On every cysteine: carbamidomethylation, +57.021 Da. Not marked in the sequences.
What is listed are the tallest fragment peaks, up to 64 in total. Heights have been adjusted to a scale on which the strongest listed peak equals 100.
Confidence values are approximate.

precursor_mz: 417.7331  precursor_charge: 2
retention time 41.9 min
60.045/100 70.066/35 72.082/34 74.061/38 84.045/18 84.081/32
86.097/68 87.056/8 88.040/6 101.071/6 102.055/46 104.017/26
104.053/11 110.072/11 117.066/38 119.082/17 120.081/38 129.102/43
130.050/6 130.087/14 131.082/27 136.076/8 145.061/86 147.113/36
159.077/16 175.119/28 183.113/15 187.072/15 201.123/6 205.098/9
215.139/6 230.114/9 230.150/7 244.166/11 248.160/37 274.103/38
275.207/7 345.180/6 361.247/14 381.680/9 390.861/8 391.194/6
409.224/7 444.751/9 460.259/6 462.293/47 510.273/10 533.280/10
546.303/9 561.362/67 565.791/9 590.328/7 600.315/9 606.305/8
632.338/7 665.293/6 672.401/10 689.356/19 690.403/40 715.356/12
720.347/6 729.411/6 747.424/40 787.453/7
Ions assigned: {"y_1 +K": 147.113, "y_2 +T": 248.160, "y_3 +L": 361.247, "y_4 +T": 462.293, "y_5 +V": 561.362, "y_6 +E": 690.403, "y_7 +G": 747.424, "b_2 +SG": 145.061, "b_3 +E": 274.103, "y_1-H2O": 129.102, "y_1-NH3": 130.087, "y_2-H2O": 230.150, "y_7-H2O": 729.411, "a_1": 60.045, "a_2": 117.066, "int GE-CO": 159.077, "int VT-H2O": 183.113, "int GE": 187.072, "int VT": 201.123, "int TL": 215.139, "imm V": 72.082, "imm T": 74.061, "imm E-H2O": 84.045, "imm K-NH3": 84.081, "imm L/I": 86.097, "imm E": 102.055}
Proposed peptide: SGEVTLTK (prob. 99%)
Mods: none
Formula: C35H63N9O14
Mass error: +2.6 ppm
Explained intensity: 67%
Bonds covered: 7 of 7
Protein: Histone-lysine N-methyltransferase EHMT2 (EHMT2, Q96KQ7)
Protein's organism: Homo sapiens
Observed mass: 833.452 Da
Order taken from the database: none

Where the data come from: Species: Homo sapiens. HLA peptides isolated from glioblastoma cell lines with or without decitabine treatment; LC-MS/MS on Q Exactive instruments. Sample conditions: material: glioblastoma cell line cells. Which fragmentation method? HCD.